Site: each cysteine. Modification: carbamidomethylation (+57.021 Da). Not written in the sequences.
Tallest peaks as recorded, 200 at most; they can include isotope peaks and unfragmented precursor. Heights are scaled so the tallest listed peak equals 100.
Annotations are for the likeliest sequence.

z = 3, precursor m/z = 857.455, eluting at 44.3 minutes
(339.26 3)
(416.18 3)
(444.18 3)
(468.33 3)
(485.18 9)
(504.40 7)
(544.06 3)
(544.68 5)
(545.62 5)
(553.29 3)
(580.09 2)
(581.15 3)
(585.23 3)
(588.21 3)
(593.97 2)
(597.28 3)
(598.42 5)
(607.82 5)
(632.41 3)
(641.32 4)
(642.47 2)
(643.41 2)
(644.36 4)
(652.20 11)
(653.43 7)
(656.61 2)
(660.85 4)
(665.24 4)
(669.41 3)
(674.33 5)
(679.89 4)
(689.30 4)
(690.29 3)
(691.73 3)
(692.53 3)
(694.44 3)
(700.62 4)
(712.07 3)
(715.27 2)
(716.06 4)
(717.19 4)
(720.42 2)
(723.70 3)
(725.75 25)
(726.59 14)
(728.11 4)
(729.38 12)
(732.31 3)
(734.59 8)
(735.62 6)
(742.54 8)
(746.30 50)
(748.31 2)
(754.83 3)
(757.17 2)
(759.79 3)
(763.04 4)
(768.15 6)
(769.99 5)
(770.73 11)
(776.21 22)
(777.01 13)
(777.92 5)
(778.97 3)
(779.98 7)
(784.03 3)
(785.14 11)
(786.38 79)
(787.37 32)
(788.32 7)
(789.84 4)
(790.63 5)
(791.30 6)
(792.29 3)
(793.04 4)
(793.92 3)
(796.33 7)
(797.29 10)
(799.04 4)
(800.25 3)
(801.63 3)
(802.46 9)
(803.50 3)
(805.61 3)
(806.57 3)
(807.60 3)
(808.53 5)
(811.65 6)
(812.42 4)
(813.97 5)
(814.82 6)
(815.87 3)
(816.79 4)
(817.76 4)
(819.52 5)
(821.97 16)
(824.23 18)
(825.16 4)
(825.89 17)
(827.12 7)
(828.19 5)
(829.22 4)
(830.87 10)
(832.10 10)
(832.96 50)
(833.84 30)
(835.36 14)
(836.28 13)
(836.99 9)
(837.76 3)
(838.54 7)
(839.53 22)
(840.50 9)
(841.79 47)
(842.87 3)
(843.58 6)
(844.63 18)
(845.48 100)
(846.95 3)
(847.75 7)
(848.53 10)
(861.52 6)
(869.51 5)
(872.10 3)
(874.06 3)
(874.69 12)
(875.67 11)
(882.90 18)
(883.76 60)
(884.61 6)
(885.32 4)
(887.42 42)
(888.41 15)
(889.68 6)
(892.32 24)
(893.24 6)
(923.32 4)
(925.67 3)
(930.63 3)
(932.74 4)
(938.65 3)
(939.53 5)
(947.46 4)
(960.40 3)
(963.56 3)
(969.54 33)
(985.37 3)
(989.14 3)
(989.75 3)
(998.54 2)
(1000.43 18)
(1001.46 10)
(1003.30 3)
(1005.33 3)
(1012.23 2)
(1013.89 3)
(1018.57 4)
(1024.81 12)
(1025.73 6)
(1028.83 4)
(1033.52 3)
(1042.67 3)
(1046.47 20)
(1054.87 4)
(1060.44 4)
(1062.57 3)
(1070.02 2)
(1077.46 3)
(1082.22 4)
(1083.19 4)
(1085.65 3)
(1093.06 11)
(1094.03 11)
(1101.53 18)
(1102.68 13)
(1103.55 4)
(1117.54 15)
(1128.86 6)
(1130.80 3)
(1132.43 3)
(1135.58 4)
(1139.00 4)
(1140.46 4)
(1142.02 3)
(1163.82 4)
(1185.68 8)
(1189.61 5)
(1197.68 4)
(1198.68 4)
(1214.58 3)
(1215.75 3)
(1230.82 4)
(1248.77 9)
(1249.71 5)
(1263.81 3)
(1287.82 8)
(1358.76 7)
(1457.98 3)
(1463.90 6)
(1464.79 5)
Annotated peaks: [(416.18, "y3+ +QIR"), (786.38, "y7+"), (887.42, "y8+ +T"), (1000.43, "y9+ +I"), (1101.53, "y10+ +T"), (1248.77, "y11+ +F"), (1094.03, "y19++"), (819.52, "b8+"), (802.46, "b8-NH3+"), (787.37, "y7+ M+1"), (803.50, "b8-NH3+ M+1"), (888.41, "y8+ M+1"), (1001.46, "y9+ M+1"), (1102.68, "y10+ M+1"), (1249.71, "y11+ M+1")]
Ranked matches:
1) QALAHGLKCKSQFTITPGSEQIR (0.99)
Chemical formula: C111H184N34O34S | Theoretical neutral mass: 2569.3435 Da | Explained intensity: 16% | Bond coverage: 8 of 22 | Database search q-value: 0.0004 | Measured neutral mass: 2569.343 Da

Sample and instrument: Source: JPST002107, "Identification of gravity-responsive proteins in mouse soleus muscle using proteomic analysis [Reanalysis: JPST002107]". The sample under study is from Mus musculus. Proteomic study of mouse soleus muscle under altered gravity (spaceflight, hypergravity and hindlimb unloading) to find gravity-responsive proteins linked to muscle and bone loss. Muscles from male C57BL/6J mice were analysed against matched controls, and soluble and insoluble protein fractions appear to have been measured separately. Protease used: trypsin. Acquisition details: instrument LTQ Orbitrap Elite, fragmentation CID. Fragments were measured at unit resolution, so match them within 0.5 m/z.